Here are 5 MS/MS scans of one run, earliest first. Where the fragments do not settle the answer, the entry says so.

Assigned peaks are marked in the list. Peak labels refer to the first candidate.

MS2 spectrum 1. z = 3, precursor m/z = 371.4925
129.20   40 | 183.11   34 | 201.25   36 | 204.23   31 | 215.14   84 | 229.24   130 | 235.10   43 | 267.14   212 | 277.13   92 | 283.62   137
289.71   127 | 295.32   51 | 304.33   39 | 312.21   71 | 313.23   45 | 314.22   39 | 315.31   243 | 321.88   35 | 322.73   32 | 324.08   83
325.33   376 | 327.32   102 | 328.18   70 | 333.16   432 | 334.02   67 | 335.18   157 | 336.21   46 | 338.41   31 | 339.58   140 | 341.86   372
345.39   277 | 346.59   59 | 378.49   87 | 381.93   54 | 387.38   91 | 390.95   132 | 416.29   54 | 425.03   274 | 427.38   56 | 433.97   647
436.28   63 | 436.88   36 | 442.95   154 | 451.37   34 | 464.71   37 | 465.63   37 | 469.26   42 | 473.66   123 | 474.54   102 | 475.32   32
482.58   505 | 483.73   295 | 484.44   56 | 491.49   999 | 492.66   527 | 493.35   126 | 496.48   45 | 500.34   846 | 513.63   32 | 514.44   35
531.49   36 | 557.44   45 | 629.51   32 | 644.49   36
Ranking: none found

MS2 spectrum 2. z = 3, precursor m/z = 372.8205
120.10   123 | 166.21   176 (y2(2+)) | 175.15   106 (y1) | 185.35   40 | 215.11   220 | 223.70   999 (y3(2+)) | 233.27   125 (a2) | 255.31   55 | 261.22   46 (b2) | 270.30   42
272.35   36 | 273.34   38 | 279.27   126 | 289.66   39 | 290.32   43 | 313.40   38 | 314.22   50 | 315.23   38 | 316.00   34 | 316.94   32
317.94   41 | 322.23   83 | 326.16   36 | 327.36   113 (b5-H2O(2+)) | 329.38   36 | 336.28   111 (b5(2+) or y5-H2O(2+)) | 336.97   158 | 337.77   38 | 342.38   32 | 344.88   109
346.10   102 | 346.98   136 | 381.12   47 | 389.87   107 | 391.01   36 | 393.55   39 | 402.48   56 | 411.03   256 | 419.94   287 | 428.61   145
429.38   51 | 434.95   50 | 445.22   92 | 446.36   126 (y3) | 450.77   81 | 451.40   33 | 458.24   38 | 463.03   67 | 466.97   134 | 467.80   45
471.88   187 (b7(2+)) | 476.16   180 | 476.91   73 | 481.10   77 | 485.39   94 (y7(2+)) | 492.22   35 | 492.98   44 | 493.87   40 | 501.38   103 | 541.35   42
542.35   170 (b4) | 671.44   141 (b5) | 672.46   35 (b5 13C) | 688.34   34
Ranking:
- FLENEDRR and a calcium ion in place of two protons (+37.947 Da), position not fixed by the fragments (prob. 90%)
Species: Homo sapiens

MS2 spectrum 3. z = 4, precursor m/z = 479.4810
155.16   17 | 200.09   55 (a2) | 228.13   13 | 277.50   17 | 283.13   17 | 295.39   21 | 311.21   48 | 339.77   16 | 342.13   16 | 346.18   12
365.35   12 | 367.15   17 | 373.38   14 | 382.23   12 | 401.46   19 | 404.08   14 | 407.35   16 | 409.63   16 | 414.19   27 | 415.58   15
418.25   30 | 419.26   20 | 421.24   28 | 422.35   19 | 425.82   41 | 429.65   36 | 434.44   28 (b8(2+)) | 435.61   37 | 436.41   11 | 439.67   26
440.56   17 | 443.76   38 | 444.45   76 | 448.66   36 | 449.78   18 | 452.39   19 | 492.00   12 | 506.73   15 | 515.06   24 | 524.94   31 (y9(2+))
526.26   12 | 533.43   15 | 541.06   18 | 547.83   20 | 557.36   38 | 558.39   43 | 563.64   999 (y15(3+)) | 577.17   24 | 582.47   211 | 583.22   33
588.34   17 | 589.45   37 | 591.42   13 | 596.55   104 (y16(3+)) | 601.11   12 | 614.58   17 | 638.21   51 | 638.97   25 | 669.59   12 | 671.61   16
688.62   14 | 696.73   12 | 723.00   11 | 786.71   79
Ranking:
- [Carbamidomethyl]-AVGDKLPEC[Carbamidomethyl]EAVC[Carbamidomethyl]GKPK (prob. 40%)
- AVGDKLPE[Carbamidomethyl]C[Carbamidomethyl]EAVC[Carbamidomethyl]GKPK (prob. 10%)
- AVGDK[Carbamidomethyl]LPEC[Carbamidomethyl]EAVC[Carbamidomethyl]GKPK (prob. 10%)
- AVGD[Carbamidomethyl]KLPEC[Carbamidomethyl]EAVC[Carbamidomethyl]GKPK (prob. 5%)
- something else (prob. 35%)
These differ only in where the modification sits.

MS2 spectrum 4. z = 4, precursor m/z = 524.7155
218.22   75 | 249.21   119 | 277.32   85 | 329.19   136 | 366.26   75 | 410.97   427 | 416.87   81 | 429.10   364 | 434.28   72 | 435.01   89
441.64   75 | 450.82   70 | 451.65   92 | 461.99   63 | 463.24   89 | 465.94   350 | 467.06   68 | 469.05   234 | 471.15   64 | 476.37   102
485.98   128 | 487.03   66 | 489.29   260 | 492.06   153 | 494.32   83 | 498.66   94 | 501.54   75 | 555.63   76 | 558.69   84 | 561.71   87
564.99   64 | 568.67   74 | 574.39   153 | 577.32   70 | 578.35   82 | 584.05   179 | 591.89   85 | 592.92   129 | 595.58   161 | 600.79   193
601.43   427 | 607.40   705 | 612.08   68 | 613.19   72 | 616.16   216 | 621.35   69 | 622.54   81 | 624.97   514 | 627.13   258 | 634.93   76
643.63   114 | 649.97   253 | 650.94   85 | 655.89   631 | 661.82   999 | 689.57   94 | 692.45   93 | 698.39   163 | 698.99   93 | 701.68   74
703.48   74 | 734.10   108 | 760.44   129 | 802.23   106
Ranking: unassigned

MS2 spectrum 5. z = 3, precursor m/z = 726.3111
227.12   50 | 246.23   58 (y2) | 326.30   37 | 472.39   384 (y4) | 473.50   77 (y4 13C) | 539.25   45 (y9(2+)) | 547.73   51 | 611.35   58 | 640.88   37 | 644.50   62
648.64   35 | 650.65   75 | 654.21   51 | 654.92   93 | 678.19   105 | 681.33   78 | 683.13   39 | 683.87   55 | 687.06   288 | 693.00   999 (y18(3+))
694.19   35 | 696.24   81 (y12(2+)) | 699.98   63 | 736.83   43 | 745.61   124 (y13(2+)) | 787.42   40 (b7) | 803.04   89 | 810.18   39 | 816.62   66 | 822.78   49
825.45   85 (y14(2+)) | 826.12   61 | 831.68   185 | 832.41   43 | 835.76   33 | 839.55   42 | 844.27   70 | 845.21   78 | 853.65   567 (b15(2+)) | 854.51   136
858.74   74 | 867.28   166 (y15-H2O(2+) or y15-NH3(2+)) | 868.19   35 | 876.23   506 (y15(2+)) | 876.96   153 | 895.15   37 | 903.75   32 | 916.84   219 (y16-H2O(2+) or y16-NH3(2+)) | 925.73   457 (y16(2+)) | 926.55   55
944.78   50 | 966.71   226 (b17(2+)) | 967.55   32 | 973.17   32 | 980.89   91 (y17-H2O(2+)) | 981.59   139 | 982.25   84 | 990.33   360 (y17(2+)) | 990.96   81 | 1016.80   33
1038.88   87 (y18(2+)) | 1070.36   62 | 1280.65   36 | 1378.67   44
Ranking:
- TPEVTC[Carbamidomethyl]VVVDVSHEDPEVK + a calcium ion in place of two protons (+37.947 Da) (site open) (prob. 90%)

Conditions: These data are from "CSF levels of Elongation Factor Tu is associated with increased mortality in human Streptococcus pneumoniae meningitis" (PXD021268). In terms of species, the sample is from Homo sapiens. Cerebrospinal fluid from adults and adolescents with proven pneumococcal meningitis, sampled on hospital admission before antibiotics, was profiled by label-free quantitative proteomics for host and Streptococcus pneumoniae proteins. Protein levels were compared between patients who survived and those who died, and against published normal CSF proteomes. Cleavage enzyme: trypsin. Fragment spectra were generated by CID and measured on LTQ Orbitrap. The fragment scans are low resolution (about ±0.5 m/z).